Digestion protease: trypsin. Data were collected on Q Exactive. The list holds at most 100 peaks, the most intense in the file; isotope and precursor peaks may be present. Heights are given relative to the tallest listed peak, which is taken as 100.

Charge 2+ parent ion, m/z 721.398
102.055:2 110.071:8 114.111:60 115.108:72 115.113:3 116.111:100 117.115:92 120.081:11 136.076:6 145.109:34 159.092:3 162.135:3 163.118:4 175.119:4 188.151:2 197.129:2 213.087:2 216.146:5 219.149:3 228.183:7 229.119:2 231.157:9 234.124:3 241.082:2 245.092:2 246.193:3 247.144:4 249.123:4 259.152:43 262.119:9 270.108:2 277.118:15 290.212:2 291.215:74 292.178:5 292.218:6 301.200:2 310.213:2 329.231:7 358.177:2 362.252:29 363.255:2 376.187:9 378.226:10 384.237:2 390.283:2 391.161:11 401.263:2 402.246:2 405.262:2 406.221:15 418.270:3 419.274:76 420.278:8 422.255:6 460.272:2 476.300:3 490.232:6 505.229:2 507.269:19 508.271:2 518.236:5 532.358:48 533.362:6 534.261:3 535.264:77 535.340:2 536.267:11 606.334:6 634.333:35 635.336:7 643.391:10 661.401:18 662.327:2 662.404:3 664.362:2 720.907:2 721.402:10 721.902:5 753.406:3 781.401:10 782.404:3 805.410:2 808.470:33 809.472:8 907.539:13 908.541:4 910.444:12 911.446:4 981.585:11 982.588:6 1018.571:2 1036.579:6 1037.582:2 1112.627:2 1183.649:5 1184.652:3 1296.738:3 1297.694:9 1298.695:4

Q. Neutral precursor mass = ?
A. Neutral mass = 2 × (m/z − 1.00728) = 1440.781 Da.

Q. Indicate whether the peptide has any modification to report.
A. Yes: an iTRAQ 4-plex tag on the N-terminus and an iTRAQ 4-plex tag on K10.

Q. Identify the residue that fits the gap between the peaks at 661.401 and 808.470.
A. Subtraction gives 147.069, which matches the residue mass of phenylalanine (F) (147.068).

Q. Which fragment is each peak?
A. 116.111 -> reporter | 117.115 -> reporter | 535.264 -> b3 | 419.274 -> y3 | 291.215 -> y1 | 115.108 -> reporter | 114.111 -> reporter | 532.358 -> y4 | 259.152 -> b1 | 634.333 -> b4 | 145.109 -> cleaved tag | 808.470 -> y6 | 362.252 -> y2 | 507.269 -> a3 | 661.401 -> y5 | 406.221 -> b2 | 277.118 -> int FE | 907.539 -> y7 | 910.444 -> b6 | 536.267 -> b3 M+1 | 120.081 -> F immonium | 781.401 -> b5 | 643.391 -> y5-H2O | 721.402 -> p 2+ | 378.226 -> a2 | 376.187 -> int FEV | 231.157 -> a1 | 809.472 -> y6 M+1 | 420.278 -> y3 M+1 | 635.336 -> b4 M+1 | 1036.579 -> y8 | 606.334 -> a4 | 533.362 -> y4 M+1 | 292.218 -> y1 M+1 | 721.902 -> p 2+ M+1 | 518.236 -> b3-NH3 | 1183.649 -> y9 | 249.123 -> int FE-CO | 247.144 -> int VF | 911.446 -> b6 M+1 | 908.541 -> y7 M+1 | 662.404 -> y5 M+1 | 753.406 -> a5 | 115.113 -> reporter | 219.149 -> int VF-CO | 782.404 -> b5 M+1 | 1184.652 -> y9 M+1 | 229.119 -> int EV | 358.177 -> int FEV-H2O | 508.271 -> a3 M+1 | 401.263 -> y3-H2O | 1018.571 -> y8-H2O | 1037.582 -> y8 M+1 | 505.229 -> int EVFE | 363.255 -> y2 M+1 | 402.246 -> y3-NH3 | 102.055 -> E immonium

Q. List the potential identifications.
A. [+144.1021]-NFEVFEIGAK[+144.1021] (99%)

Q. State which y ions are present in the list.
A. y1, y2, y3, y4, y5, y6, y7, y8 and y9.

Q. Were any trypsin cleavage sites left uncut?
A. None.

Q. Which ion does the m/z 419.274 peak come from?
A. m/z: 419.274 | Ion: y3 | Description: the last 3 residues (GAK), charge 1+